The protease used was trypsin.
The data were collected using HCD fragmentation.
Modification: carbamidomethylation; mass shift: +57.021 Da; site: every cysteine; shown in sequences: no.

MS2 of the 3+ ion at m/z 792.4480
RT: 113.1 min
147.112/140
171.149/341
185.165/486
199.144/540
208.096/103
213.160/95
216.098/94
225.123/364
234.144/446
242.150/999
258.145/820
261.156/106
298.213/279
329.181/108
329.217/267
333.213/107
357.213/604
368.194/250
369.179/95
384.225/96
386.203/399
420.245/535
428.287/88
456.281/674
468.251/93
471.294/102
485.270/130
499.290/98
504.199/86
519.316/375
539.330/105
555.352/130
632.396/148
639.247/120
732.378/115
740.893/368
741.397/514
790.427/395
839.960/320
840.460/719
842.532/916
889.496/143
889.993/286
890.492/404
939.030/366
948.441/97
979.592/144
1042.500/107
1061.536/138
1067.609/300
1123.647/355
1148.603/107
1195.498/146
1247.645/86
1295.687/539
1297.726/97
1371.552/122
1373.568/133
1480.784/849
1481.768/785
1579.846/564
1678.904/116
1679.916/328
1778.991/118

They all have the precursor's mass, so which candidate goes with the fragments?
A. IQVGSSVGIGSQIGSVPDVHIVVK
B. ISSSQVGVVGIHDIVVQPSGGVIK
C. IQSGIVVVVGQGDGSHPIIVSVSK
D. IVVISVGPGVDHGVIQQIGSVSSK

The answer is C. Matched b and y ion counts: 4 for A, 1 for B, 23 for C and 4 for D.

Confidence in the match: 99%
Ions assigned: 147.11 y1 | 234.14 y2 | 333.21 y3 | 420.25 y4 | 519.32 y5 | 632.40 y6 | 842.53 y8 | 979.59 y9 | 1123.65 y11 | 1295.69 y13 | 1480.78 y15 | 740.89 y15++ | 1579.85 y16 | 790.43 y16++ | 1678.90 y17 | 839.96 y17++ | 889.50 y18++ | 939.03 y19++ | 1067.61 y22++ | 242.15 b2 | 329.18 b3 | 386.20 b4 | 499.29 b5 | 732.38 y15-NH3++ | 225.12 b2-NH3 | 368.19 b4-H2O | 369.18 b4-NH3 | 471.29 a5 | 171.15 int(VV-CO) | 185.17 int(IV-CO) | 199.14 int(VV) | 213.16 int(IV) | 216.10 int(QS) | 258.15 int(SGI) | 298.21 int(VVV) | 357.21 int(SGIV) | 384.23 int(VVGQ) | 741.40 y15++ isotope | 889.99 y18++ isotope | 890.49 y18++ 2nd isotope